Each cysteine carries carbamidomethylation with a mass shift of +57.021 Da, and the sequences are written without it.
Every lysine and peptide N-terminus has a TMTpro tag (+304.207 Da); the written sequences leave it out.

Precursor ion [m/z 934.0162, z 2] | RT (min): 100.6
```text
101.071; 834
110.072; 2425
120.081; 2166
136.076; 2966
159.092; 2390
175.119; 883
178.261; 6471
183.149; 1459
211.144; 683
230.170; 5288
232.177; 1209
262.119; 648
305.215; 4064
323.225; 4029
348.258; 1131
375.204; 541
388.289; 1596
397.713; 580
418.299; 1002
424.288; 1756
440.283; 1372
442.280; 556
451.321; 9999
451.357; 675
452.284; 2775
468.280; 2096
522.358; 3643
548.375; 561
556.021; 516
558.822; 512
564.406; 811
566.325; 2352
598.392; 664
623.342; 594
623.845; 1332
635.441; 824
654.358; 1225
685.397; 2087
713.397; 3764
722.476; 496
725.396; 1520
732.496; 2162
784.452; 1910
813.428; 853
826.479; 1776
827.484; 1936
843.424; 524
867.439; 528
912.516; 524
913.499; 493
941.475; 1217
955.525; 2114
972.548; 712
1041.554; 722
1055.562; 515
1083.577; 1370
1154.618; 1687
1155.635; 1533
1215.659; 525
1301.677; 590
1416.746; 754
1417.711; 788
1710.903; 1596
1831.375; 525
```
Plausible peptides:
1) FNFLEQAFDK (near certain, 99%)
PTMs: only the fixed ones
Formula: C76[13C]14H133N15[15N]4O23
Calculated mass: 1866.0173 Da
Bonds covered: 9 of 9
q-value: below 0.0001
From protein: BTB/POZ domain-containing protein KCTD12 (Kctd12, Q6WVG3)
Residues whose order the peaks leave open: none
What each peak is: 101.071 = immonium Q, 120.081 = immonium F, 305.215 = intact tag, 375.204 = int NFL, 424.288 = a1, 451.321 = y1, 452.284 = b1, 566.325 = b2, 685.397 = a3, 713.397 = b3, 784.452 = y4, 826.479 = b4, 912.516 = y5, 955.525 = b5, 1041.554 = y6, 1083.577 = b6, 1154.618 = b7, 1301.677 = b8

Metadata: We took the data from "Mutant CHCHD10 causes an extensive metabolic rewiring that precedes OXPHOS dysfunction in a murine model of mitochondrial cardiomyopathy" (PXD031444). The sample is from Mus musculus. Sample conditions: material: heart. The protease here was trypsin. Tandem mass spectra were obtained on Orbitrap Fusion Lumos by means of HCD fragmentation.